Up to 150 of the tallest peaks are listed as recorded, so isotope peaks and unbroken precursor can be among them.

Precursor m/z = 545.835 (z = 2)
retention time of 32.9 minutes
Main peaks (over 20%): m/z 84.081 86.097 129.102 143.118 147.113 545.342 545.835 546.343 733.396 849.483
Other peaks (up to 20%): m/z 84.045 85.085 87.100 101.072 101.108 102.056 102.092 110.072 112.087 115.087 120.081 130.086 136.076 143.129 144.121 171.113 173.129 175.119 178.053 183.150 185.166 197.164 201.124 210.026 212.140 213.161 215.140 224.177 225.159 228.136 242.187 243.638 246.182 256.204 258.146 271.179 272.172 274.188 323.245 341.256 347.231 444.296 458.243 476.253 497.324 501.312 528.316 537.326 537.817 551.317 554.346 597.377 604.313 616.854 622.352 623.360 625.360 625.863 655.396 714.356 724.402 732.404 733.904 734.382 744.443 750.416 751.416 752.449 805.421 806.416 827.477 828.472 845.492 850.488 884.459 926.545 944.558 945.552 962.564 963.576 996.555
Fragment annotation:
147.113  y1
246.182  y2
347.231  y3
551.317  y5
622.352  y6
750.416  y7
849.483  y8
962.564  y9
242.187  b2
341.256  b3
597.377  b6
744.443  b7
845.492  b8
944.558  b9
129.102  y1-18
130.086  y1-17
732.404  y7-18
733.396  y7-17
224.177  b2-18
225.159  b2-17
323.245  b3-18
827.477  b8-18
926.545  b9-18
101.108  a1
537.326  precursor-17^2
545.835  precursor^2
173.129  internal TV-28
185.166  internal LV-28
201.124  internal TV
213.161  internal LV
228.136  internal VQ
84.045  immonium Q-17
84.081  immonium K-17
86.097  immonium L/I
101.072  immonium Q
120.081  immonium F
85.085  immonium K-17 13C
87.100  immonium L/I 13C
623.360  y6 13C
751.416  y7 13C
850.488  y8 13C
963.576  y9 13C
Proposed sequence: KLVQAGFTVK (prob. 99%)
Elemental formula: C51H87N13O13 | Theoretical neutral mass: 1089.6546 Da | Intensity explained: 58% | Bond coverage: 9 of 9 | Organism: Amycolatopsis mediterranei
Likely co-fragmented peptide: GLSEPRPFPTGPKPR, charge 3, m/z 545.97; its peaks: b2 171.113, y1 175.119, b3 258.146, y2 272.172, y4 497.324, y5 554.346, y7 752.449

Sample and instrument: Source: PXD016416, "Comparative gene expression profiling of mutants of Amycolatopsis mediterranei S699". Organism(s): Amycolatopsis mediterranei S699. Conditions of this sample: material: cells. The digest was prepared with trypsin. The mass spectrometer used for acquisition was Q Exactive.